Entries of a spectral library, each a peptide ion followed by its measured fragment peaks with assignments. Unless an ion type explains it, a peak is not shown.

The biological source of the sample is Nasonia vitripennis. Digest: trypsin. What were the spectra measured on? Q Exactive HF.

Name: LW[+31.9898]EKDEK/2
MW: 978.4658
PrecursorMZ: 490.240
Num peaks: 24
84.045 2 imm E-H2O
84.081 31 imm K-NH3
86.097 100 imm L/I
101.108 2 imm K
102.055 2 imm E
129.102 62 y1-H2O
130.086 15 y1-NH3
147.113 30 y1
258.144 43 y2-H2O
276.155 42 y2
304.164 2 a2
332.158 7 b2
373.171 8 y3-H2O
391.182 16 y3
425.181 2 y6-NH3++
461.204 2 b3
519.274 8 y4
630.306 9 y5-H2O
648.319 23 y5
686.314 5 b5-H2O
704.329 13 b5
833.366 2 b6
849.367 2 y6-NH3
866.385 5 y6
ID confidence: high, 90%

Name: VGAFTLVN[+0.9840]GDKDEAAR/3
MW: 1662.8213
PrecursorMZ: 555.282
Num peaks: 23
120.081 83 imm F
129.102 100 a2
143.081 14 internal AA
157.097 39 b2
175.119 28 y1
187.143 27 internal TL-CO
215.139 24 internal TL
228.134 20 b3
231.113 11 internal FT-H2O
249.123 11 internal FT
431.205 10 y8++
446.235 13 y4
488.718 26 y9++
538.252 28 y10++
594.793 16 y11++
645.321 58 y12++
689.351 11 y6
718.854 18 y13++
782.885 21 y15++
861.408 25 y8
976.429 56 y9
1075.500 35 y10
1188.584 10 y11
ID confidence: very high, 99%